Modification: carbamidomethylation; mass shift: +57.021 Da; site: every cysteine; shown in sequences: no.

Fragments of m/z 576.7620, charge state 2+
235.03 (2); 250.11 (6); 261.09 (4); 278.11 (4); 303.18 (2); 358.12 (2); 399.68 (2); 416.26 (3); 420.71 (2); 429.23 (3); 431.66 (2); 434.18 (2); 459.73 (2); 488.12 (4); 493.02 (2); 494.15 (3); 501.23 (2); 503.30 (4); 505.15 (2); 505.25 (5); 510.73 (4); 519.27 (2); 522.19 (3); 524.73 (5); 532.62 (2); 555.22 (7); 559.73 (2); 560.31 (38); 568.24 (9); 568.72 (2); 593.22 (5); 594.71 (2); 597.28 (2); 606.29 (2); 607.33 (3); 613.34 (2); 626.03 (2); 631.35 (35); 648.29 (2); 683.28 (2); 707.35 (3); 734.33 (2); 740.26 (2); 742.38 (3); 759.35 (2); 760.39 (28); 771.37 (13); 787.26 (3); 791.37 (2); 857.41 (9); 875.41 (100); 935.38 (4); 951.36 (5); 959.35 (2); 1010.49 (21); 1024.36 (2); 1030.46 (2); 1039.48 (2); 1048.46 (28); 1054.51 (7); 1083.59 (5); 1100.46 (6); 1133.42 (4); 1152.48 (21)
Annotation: 303.18 (y2), 416.26 (y3), 503.30 (y4), 560.31 (y5), 631.35 (y6), 760.39 (y7), 875.41 (y8), 522.19 (b4), 593.22 (b5), 613.34 (y6-18), 742.38 (y7-18), 857.41 (y8-18), 261.09 (b2-17), 505.15 (b4-17), 568.24 (p-17^2+)
Best match: NYDEAGSLQR (0.99)
PTMs: none
Elemental formula: C47H73N15O19
Theoretical neutral mass: 1151.5207 Da
Matched intensity: 53%
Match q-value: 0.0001
Source protein: COP9 signalosome complex subunit 2 (PDIGIT_LOCUS9063, A0A9W4XPG6)
Protein positions: 268-277
Organism: Periconia digitata
Observed mass: 1151.509 Da
Order not shown by the fragments: N1-Y2, Q9-R10

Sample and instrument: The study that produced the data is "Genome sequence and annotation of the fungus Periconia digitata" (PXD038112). Species sampled: Periconia digitata. Conditions of this sample: strain: Y3 (CNCM I-4278); material: mycelium. Protease used: trypsin. Instrument of acquisition: timsTOF Pro.